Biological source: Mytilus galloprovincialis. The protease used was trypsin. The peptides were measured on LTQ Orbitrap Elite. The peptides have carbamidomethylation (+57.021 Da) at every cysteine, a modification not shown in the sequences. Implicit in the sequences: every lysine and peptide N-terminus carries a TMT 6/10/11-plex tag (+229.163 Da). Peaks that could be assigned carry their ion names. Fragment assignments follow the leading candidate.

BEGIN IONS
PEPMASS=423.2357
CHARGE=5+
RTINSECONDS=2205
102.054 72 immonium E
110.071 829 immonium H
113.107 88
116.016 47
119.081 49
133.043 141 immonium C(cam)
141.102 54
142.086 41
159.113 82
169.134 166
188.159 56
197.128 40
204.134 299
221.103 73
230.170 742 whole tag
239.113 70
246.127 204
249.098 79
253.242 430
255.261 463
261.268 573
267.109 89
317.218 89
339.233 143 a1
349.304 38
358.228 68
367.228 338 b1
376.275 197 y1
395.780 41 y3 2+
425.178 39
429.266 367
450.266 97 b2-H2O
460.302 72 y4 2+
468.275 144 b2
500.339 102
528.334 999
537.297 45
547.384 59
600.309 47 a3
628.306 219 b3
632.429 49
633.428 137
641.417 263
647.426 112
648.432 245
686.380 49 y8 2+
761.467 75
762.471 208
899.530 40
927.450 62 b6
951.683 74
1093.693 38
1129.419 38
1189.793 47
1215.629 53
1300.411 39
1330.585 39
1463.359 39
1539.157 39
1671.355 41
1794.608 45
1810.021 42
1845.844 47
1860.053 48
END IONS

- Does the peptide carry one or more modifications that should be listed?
  None.

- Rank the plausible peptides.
  HTCIADEHEGKK [near certain, 99%]